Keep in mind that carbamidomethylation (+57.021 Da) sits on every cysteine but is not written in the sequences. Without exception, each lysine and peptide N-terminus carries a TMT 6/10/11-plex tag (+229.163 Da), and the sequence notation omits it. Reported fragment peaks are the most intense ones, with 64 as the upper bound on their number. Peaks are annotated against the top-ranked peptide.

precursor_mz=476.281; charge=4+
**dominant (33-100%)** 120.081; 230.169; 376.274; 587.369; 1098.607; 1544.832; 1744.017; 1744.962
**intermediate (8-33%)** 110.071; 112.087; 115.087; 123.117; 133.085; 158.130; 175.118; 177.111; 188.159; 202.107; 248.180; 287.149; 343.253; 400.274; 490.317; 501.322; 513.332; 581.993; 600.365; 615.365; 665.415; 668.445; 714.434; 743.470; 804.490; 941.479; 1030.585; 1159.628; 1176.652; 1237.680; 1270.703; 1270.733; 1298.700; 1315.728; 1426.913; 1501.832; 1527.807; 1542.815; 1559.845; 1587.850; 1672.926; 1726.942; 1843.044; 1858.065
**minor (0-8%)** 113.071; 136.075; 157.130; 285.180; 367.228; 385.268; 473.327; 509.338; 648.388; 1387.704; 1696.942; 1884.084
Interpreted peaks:
376.274	y(1) +K
490.317	y(2) +N
587.369	y(3) +P
743.470	y(4) +R
1098.607	y(7) +PEE
1559.845	y(11)
343.253	b(1) +I
400.274	b(2) +G
501.322	b(3) +T
648.388	b(4) +F
804.490	b(5) +R
1030.585	b(7) +PE
1159.628	b(8) +E
1315.728	b(9) +R
1237.680	y(8)-NH3
1542.815	y(11)-NH3
1298.700	b(9)-NH3
473.327	a(3)
112.087	immonium R-NH3
120.081	immonium F
230.169	tag ion
Putative peptide: IGTFRPEERPNK
Chance of being right: 0.99
Calculated monoisotopic mass: 1901.0889 Da
Intensity explained: 45%
Bond coverage: 10 of 11
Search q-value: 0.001
Species: Nematostella vectensis
Neutral mass: 1901.095 Da
Residues the ladder does not order: P6-E7

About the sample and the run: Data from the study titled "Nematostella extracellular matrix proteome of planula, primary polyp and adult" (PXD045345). Sampled organism(s): Nematostella vectensis. Sample conditions: material: decellularized mesoglea (extracellular matrix). The digesting enzyme was trypsin. Instrument for these spectra: Q Exactive.